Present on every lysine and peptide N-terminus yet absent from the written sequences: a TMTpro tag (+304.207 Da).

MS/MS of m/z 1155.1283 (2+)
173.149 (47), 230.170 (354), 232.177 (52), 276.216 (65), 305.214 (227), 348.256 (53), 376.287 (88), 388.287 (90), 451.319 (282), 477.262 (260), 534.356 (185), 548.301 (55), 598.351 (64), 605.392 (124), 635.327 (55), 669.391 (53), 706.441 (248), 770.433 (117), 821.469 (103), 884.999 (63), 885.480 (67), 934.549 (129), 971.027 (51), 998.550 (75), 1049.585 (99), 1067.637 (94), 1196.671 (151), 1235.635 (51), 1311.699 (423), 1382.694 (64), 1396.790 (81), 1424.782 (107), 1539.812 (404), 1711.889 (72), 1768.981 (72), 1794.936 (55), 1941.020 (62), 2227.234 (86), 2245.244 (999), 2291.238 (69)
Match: GDASKEDIDTAM[+15.9949]K
Estimated probability: 0.99
Alternative assignments: none
Modifications: oxidation on M12; Calculated monoisotopic mass: 2308.2402 Da; Explained intensity: 59%; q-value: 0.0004; Organism: Mus musculus; Neutral mass: 2308.242 Da
Ions assigned:
173.149 47 ?
230.170 354 ?
232.177 52 ?
276.216 65 ?
305.214 227 tag ion
348.256 53 ?
376.287 88 ?
388.287 90 ?
451.319 282 y1
477.262 260 b2
534.356 185 y2-CH4SO
548.301 55 b3
598.351 64 y2
605.392 124 y3-CH4SO
635.327 55 b4
669.391 53 y3
706.441 248 y4-CH4SO
770.433 117 y4
821.469 103 y5-CH4SO
884.999 63 ?
885.480 67 ?
934.549 129 y6-CH4SO
971.027 51 ?
998.550 75 y6
1049.585 99 ?
1067.637 94 b5
1196.671 151 b6
1235.635 51 ?
1311.699 423 b7
1382.694 64 ?
1396.790 81 a8
1424.782 107 b8
1539.812 404 b9
1711.889 72 b11
1768.981 72 y11-CH4SO
1794.936 55 b12-CH4SO
1941.020 62 ?
2227.234 86 ?
2245.244 999 ?
2291.238 69 ?

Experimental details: The biological material was derived from Mus musculus. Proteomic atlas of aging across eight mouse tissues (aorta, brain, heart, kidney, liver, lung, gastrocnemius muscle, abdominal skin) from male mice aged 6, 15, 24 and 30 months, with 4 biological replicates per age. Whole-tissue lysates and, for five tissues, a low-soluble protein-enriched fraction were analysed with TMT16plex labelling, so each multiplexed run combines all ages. Recorded for this sample: strain: C57BL/6J; genotype: wild type; mixed in run: ages 6, 15, 24 and 30 months. The protease here was trypsin. The mass spectrometer was Orbitrap Fusion Lumos.